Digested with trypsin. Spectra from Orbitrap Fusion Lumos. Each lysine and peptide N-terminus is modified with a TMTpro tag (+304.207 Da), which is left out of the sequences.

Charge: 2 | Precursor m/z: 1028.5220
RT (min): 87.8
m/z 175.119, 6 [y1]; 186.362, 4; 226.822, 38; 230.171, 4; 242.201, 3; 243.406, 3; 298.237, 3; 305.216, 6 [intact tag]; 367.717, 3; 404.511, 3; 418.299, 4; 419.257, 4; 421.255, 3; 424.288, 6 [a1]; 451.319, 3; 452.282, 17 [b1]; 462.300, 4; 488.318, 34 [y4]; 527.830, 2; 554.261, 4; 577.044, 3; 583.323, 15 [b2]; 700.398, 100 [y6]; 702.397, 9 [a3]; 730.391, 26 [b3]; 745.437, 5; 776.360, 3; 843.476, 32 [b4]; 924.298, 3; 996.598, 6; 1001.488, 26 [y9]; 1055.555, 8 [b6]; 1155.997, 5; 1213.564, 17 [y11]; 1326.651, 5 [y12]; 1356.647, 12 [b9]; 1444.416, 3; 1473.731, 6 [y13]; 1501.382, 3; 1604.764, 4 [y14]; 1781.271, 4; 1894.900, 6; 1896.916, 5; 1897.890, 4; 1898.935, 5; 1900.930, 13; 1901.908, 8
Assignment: FMFLPDGEDPDTLVR
Match probability: 99%
Molecular formula: C87[13C]7H143N19[15N]2O28S
Monoisotopic mass: 2055.0308 Da
Explained intensity: 67%
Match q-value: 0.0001
Observed mass: 2055.029 Da